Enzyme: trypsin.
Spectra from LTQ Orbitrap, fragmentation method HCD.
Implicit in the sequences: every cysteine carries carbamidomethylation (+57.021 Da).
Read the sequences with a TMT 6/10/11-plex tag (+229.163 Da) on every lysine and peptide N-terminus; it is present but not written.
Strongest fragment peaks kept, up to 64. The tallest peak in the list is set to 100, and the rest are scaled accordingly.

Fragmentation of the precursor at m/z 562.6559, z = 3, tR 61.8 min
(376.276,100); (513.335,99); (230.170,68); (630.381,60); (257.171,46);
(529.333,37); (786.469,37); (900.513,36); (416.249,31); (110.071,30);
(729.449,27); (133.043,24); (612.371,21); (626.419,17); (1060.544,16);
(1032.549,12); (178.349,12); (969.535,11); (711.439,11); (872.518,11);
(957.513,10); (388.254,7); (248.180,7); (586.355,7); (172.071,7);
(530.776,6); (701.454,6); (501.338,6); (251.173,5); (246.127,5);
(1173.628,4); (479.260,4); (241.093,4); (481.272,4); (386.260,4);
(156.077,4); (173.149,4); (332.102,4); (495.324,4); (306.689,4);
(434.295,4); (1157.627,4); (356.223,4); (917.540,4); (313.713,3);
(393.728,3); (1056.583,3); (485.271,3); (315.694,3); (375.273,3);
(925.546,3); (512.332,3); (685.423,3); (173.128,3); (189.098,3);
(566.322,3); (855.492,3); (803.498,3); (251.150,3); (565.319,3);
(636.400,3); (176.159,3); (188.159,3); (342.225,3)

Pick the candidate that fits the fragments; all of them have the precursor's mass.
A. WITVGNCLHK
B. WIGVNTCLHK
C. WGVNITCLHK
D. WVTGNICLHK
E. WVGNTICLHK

A, sequence WITVGNCLHK. Looking at matched b and y ions, we get 18 for A, 14 for B, 10 for C, 10 for D and 10 for E.

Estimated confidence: near certain
Peaks accounted for: imm(H) 110.071, imm(C(cam)) 133.043, internal GN 172.071, intact tag 230.170, internal LH 251.150, y2++ 257.171, y3++ 313.713, internal GNC 332.102, y1 376.276, a1 388.254, y4++ 393.728, b1 416.249, y6++ 479.260, y2-H2O 495.324, a2 501.338, y2 513.335, b2 529.333, b3-H2O 612.371, y3 626.419, b3 630.381, a4 701.454, b4-H2O 711.439, b4 729.449, b5 786.469, a6 872.518, b6 900.513, y6 957.513, a7 1032.549, y7 1056.583, b7 1060.544, y8 1157.627, b8 1173.628